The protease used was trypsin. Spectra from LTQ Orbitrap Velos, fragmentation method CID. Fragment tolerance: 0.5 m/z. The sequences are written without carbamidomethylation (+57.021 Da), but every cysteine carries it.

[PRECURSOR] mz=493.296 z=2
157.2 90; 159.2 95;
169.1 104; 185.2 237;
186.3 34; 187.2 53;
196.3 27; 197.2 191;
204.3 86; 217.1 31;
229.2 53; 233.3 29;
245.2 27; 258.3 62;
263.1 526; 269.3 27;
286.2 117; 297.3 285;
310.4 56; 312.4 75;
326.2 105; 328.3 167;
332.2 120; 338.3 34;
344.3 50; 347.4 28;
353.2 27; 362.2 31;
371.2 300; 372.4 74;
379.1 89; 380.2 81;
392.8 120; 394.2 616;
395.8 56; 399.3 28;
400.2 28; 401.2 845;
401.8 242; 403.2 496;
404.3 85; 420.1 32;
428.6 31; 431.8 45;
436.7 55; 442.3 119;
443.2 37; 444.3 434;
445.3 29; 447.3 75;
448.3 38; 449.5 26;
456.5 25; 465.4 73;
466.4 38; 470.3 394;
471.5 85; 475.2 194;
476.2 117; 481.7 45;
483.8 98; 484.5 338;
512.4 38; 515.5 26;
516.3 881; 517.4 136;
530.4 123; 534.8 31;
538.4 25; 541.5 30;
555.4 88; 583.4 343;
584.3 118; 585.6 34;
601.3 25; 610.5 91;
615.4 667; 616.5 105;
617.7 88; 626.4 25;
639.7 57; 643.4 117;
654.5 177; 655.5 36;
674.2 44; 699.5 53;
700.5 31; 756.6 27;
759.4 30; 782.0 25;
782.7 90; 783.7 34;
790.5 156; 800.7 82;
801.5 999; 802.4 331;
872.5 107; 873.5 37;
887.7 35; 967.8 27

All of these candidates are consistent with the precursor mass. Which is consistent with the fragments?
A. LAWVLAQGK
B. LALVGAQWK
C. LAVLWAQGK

Chosen: A (LAWVLAQGK).

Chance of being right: 99%
Labelled peaks: [(204.3, "y2"), (332.2, "y3"), (403.2, "y4"), (516.3, "y5"), (615.4, "y6"), (801.5, "y7"), (401.2, "y7^2"), (872.5, "y8"), (185.2, "b2"), (371.2, "b3"), (470.3, "b4"), (583.4, "b5"), (654.5, "b6"), (187.2, "y2-NH3"), (353.2, "b3-H2O"), (157.2, "a2"), (442.3, "a4"), (555.4, "a5"), (626.4, "a6"), (484.5, "p-H2O^2"), (159.2, "immonium W"), (404.3, "y4 13C"), (471.5, "b4 13C"), (517.4, "y5 13C"), (584.3, "b5 13C"), (616.5, "y6 13C"), (655.5, "b6 13C"), (802.4, "y7 13C"), (873.5, "y8 13C")]